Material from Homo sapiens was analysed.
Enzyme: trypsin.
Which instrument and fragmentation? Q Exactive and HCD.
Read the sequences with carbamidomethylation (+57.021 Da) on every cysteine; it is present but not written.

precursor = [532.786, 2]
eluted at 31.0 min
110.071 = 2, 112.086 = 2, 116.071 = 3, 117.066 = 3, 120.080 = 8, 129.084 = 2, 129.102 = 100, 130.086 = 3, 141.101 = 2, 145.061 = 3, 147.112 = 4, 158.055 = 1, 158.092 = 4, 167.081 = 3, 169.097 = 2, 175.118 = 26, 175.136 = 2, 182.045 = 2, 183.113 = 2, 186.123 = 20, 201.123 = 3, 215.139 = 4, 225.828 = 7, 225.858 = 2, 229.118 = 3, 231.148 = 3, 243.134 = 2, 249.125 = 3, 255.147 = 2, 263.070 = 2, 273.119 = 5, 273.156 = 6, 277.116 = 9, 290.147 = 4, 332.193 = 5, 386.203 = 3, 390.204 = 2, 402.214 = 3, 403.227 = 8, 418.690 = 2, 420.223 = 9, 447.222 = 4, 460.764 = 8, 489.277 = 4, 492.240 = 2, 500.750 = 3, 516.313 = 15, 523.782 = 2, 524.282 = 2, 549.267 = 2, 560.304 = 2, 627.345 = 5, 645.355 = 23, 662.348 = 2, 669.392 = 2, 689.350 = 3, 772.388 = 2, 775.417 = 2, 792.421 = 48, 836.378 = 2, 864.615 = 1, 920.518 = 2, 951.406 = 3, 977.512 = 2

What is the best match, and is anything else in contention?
{"SGKFELLDR": "99%"}

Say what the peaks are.
112.086	R-NH3 immonium
117.066	a2+
120.080	F immonium
145.061	b2+
158.092	y1-NH3+
175.118	y1+
186.123	GK internal
201.123	LD-CO internal
215.139	EL-CO internal
229.118	LD internal
243.134	EL internal
249.125	FE-CO internal
255.147	b3-H2O+
273.119	y2-NH3+
273.156	b3+
277.116	FE internal
290.147	y2+
386.203	y3-NH3+
390.204	FEL internal
402.214	b4-H2O+
403.227	y3+
420.223	b4+
460.764	y7++
489.277	y8++
516.313	y4+
523.782	prec-H2O++
524.282	prec-NH3++
549.267	b5+
627.345	y5-H2O+
645.355	y5+
662.348	b6+
792.421	y6+
920.518	y7+

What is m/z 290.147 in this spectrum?
The peak at m/z 290.147 is y2+: the last 2 residues (DR), charge 1+.

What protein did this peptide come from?
SWI/SNF-related matrix-associated actin-dependent regulator of chromatin subfamily A member 2 (SMARCA2, P51531), residues 1049 to 1057; number of other genes with the same peptide: 1.